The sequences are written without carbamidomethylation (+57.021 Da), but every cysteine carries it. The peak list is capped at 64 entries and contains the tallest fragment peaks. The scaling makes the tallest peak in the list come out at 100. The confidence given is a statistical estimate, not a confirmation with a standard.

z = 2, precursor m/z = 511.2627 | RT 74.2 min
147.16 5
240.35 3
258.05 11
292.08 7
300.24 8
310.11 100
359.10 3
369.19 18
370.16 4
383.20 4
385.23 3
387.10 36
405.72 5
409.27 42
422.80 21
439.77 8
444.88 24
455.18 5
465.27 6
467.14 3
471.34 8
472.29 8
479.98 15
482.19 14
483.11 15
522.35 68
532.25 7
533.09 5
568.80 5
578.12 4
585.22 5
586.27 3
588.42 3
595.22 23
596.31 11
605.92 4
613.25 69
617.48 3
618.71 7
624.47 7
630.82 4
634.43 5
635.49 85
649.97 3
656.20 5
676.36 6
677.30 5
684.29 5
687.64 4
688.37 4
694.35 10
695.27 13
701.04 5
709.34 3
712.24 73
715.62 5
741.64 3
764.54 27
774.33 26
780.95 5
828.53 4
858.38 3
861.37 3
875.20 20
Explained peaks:
mz,ion
147.16,y1
258.05,b2
310.11,y2
359.10,a3
369.19,b3-H2O
387.10,b3
409.27,y3
439.77,y7^2+
482.19,b4-H2O
483.11,b4-NH3
522.35,y4
585.22,a5
595.22,b5-H2O
596.31,b5-H2O isotope
613.25,b5
635.49,y5
694.35,b6-H2O
695.27,b6-NH3
712.24,b6
764.54,y6
858.38,b7-NH3
First choice: (fo)-DNELLVYK [likely, 80%]
Observed mass: 1020.511 Da

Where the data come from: The sample derives from Homo sapiens. Recorded for this sample: material: blood plasma, immunodepleted of 14 abundant proteins. For digestion, trypsin was used. These are CID spectra acquired on LTQ Orbitrap Elite. The fragment scans are low resolution (about ±0.5 m/z).